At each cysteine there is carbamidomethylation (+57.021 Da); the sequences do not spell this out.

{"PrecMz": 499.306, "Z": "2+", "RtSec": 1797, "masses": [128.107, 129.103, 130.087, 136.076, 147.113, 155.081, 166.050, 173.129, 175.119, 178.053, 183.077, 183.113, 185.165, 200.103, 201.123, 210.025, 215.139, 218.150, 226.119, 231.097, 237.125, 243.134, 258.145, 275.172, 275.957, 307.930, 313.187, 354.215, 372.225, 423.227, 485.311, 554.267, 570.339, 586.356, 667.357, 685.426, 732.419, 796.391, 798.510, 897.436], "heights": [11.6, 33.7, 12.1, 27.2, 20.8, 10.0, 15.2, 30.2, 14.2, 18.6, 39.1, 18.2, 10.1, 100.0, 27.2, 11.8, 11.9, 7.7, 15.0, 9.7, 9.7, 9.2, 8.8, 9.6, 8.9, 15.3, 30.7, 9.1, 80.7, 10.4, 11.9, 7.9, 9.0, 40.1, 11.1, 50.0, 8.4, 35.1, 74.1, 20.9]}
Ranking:
  AQLVTLPGAK: confident, 99%
Modified residues: none; Elemental formula: C45H80N12O13; Backbone bonds with an ion: 8 of 9; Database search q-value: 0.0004; Protein: ATP synthase F(1) complex subunit delta, mitochondrial (atp5f1d, Q55F42); Residues: 54-63; Precursor neutral mass: 996.597 Da
Identified fragments:
| m/z | ion |
|---|---|
| 129.103 | y1-H2O |
| 130.087 | y1-NH3 |
| 147.113 | y1 |
| 155.081 | internal PG |
| 183.077 | b2-NH3 |
| 200.103 | b2 |
| 201.123 | y2-NH3 |
| 215.139 | internal TL |
| 218.150 | y2 |
| 226.119 | internal PGA |
| 258.145 | y3-NH3 |
| 275.172 | y3 |
| 313.187 | b3 |
| 354.215 | y4-H2O |
| 372.225 | y4 |
| 485.311 | y5 |
| 586.356 | y6 |
| 685.426 | y7 |
| 798.510 | y8 |

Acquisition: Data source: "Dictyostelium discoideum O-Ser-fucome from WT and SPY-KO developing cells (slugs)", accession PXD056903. The sample derives from Dictyostelium discoideum. Enzyme used for proteolysis: trypsin. Note that the data were acquired on Q Exactive Plus with HCD fragmentation.